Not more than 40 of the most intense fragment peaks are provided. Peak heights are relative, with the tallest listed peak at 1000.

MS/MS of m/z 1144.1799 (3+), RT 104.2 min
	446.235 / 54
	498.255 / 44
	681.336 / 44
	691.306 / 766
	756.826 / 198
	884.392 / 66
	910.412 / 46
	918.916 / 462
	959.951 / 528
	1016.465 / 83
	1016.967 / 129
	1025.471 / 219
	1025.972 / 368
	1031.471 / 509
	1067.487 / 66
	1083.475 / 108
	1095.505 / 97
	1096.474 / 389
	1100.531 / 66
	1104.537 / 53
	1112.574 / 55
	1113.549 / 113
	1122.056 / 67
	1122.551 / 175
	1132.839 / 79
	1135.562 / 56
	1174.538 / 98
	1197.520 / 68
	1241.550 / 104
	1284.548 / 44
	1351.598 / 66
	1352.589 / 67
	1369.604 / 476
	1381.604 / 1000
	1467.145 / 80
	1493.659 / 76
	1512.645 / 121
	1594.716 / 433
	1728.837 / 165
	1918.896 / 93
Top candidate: TEPGIGPEGNMGTGAPQPNLMPSTPDSGMYSPSR - strong
Modifications: none; Precursor error: -2.8 ppm; Bond coverage: 13 of 33; Protein: AT-rich interactive domain-containing protein 1A (Arid1a, A2BH40); Order taken from the database: T1-E2, P3-I5, G6-M11, G12-T13, G14-A15, P16-Q17, P18-L20, P25-D26, S27-Y30, S31-R34
Labelled peaks: 446.235 = y4 | 884.392 = y8 | 1096.474 = y10 | 1197.520 = y11 | 1284.548 = y12 | 1381.604 = y13 | 691.306 = y13++ | 1512.645 = y14 | 756.826 = y14++ | 918.916 = y17++ | 1031.471 = y19++ | 1095.505 = y21++ | 1174.538 = y23++ | 1467.145 = y29++ | 1067.487 = y32+++ | 498.255 = b5 | 1083.475 = b11 | 1241.550 = b13 | 1369.604 = b15 | 1594.716 = b17 | 1918.896 = b20 | 1351.598 = b15-H2O | 1352.589 = b15-NH3 | 681.336 = int PQPNLM

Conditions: Derived from Mus musculus. Sample conditions: strain: mouse embryonic stem cells; material: nuclear extract; treatment: DSSO cross-linking; extract: anti-ARID1A immunoprecipitation, high-pH reversed-phase fractionated. The proteins had been digested by trypsin. For these measurements the instrument was Orbitrap Fusion Lumos and fragmentation was done by CID.